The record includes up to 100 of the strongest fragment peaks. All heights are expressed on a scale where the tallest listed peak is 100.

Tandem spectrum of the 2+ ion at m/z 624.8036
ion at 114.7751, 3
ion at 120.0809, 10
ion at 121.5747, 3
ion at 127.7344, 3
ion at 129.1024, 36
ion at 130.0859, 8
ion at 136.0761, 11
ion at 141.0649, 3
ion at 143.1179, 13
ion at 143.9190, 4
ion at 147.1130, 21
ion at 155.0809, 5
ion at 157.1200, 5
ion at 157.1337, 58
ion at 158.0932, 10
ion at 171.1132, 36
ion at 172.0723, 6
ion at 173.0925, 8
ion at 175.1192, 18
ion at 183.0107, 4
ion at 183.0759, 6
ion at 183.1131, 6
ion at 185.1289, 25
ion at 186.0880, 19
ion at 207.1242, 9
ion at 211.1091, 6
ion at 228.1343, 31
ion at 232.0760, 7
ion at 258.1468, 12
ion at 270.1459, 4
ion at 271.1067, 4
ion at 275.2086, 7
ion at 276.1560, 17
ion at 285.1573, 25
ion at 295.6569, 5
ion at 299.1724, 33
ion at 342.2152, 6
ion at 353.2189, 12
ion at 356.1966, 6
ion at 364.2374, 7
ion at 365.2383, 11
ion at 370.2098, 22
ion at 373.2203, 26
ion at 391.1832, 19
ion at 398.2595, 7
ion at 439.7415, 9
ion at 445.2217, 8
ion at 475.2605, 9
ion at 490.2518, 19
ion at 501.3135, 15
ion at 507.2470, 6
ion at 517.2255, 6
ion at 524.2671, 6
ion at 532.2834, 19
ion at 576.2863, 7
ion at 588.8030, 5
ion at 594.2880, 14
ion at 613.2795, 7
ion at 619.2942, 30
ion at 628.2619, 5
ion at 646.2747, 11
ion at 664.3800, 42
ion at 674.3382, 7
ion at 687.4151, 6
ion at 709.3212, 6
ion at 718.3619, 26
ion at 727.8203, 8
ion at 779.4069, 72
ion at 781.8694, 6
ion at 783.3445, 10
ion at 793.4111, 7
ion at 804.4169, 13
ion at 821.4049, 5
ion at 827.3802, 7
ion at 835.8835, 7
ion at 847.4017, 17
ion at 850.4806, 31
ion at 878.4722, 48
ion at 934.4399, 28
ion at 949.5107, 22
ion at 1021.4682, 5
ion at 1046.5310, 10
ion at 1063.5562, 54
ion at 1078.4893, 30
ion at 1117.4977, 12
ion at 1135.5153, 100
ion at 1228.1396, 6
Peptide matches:
#1 IGGSSEVEVN(deam)EK (confident, 99%)
Formula: C51H85N13O23; Explained intensity: 34%; Bond coverage: 11 of 11
Labelled peaks: 129.1024 y1-H2O | 130.0859 y1-NH3 | 143.1179 a2 | 147.1130 y1 | 171.1132 b2 | 228.1343 b3 | 258.1468 y2-H2O | 276.1560 y2 | 391.1832 y3 | 490.2518 y4 | 619.2942 y5 | 718.3619 y6 | 847.4017 y7 | 934.4399 y8 | 1021.4682 y9 | 1078.4893 y10 | 1117.4977 y11-H2O | 1135.5153 y11

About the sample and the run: The protease here was trypsin. Acquisition was done on Orbitrap Fusion Lumos.